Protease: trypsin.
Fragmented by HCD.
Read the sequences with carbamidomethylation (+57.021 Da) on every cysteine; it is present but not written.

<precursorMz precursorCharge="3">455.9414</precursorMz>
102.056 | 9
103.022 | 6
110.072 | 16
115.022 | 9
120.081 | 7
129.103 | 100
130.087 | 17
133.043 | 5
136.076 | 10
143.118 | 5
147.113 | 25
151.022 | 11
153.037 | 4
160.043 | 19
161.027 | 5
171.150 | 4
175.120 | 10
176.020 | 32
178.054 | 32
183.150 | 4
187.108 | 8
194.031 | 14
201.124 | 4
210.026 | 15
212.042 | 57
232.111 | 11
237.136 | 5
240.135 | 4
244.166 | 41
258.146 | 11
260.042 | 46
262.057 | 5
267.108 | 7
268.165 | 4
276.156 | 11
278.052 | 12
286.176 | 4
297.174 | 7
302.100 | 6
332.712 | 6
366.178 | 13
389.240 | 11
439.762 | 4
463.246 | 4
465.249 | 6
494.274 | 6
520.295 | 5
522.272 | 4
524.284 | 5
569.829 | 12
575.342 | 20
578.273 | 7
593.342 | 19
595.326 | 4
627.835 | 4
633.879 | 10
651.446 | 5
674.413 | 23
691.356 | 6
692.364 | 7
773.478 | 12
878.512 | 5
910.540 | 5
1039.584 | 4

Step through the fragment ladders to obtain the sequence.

For precursor m/z 455.9414 and charge 3+: neutral mass 1364.802 Da.

y ladder from the C-terminus, baseline water + proton = 19.018:
y1 147.113: +128.095 = K
y2 276.156: +129.043 = E
y3 389.240: +113.084 = L/I
y5 575.342: +186.102 = maybe S + V; order not shown
y6 674.413: +99.071 = V
y7 773.478: +99.065 = V
y8 910.540: +137.062 = H
y9 1039.584: +129.044 = E
Subtract the last y ion from the whole peptide (MH+): 326.23 = a gap, left open

Reading from the N-terminal end, the b series starts at a proton (1.007):
b(n) 593.342: +592.335 = a gap, left open
b(n) 878.512: +285.170 = a gap, left open

From b 878.512, y 575.342 and the neutral mass: 87.04 = S
From b 878.512, y 389.240 and the neutral mass: 99.06 = V

That gives <gap 326.23>EHVVSVLEK; these steps do not settle the rest. Each L may be isoleucine.

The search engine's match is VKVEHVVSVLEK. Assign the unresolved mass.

Gap 326.23 -> VKV (326.232)
Total: 1364.803 Da calculated, 1364.802 Da from the precursor.

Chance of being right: 99%
Identified fragments:
* 102.056 = imm E
* 110.072 = imm H
* 129.103 = y1-H2O
* 130.087 = y1-NH3
* 147.113 = y1
* 258.146 = y2-H2O
* 268.165 = int. VVS-H2O
* 276.156 = y2
* 286.176 = int. VVS
* 297.174 = b5^2+
* 366.178 = int. VEH
* 389.240 = y3
* 439.762 = b8^2+
* 465.249 = int. VEHV
* 494.274 = int. KVEH
* 520.295 = y9^2+
* 569.829 = y10^2+
* 575.342 = y5
* 593.342 = b5
* 633.879 = y11^2+
* 674.413 = y6
* 773.478 = y7
* 878.512 = b8
* 910.540 = y8
* 1039.584 = y9